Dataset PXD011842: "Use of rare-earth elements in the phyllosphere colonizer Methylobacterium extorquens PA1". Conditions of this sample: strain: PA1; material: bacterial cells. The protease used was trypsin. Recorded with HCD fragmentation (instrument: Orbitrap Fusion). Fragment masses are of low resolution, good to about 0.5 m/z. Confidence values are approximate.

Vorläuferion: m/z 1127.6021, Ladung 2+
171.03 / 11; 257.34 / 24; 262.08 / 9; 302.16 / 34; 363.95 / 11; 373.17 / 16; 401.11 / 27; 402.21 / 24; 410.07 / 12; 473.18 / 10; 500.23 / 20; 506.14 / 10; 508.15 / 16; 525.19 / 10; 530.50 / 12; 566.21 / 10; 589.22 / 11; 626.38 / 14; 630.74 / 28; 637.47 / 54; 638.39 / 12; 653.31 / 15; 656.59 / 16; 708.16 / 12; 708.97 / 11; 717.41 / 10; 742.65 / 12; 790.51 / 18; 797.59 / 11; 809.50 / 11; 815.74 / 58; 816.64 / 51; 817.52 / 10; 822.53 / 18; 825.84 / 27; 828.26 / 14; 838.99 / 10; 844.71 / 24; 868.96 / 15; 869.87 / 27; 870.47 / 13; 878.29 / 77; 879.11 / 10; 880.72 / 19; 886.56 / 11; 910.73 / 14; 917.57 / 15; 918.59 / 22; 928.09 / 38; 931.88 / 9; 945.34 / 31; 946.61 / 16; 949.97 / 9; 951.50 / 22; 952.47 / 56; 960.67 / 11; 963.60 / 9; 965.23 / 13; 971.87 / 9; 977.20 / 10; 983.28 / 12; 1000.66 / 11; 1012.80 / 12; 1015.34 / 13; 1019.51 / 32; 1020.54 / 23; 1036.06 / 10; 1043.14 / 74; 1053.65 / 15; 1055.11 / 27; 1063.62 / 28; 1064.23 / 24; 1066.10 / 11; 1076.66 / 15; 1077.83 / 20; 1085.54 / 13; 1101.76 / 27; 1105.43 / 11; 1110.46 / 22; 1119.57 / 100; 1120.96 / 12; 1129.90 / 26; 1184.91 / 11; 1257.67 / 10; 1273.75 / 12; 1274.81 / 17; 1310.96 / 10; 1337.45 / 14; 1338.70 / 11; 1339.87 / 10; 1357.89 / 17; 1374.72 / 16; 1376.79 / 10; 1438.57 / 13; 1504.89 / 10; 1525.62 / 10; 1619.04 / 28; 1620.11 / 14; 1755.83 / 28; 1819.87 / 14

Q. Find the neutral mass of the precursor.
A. Take the m/z, subtract 1.00728, multiply what remains by 2, and you get 2253.190 Da.

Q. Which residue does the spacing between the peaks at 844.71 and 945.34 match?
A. Observed 100.63, residue mass 101.05, matched to threonine (T).

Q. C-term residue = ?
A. Lysine, symbol K.

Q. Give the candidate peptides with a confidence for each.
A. AVMVVHNETATGVTSNIGAVRK
Reliability: 99%
Alternative assignments: none close

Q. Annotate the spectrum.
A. 171.03 b(2) | 302.16 b(3) | 373.17 a(4) | 401.11 b(4) | 473.18 y(4) | 500.23 b(5) | 530.50 y(5) | 626.38 y(6)-NH3 | 637.47 b(6) or y(13)²⁺ | 809.50 y(16)²⁺ | 844.71 y(8) | 878.29 y(17)²⁺ | 945.34 y(9) | 963.60 b(9)-H2O | 977.20 y(19)²⁺ | 1101.76 y(11) | 1119.57 p-NH3²⁺ | 1273.75 y(13) | 1374.72 y(14)

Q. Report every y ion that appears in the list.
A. y4, y5, y8, y9, y11, y13, y14, y16, y17 and y19.

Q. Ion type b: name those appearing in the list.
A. b2, b3, b4 and b5.

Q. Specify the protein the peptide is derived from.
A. Serine--glyoxylate aminotransferase (KEC54_10185, A0AAX3WMZ9), residues 140 to 161; it is shared, with other genes numbering 1.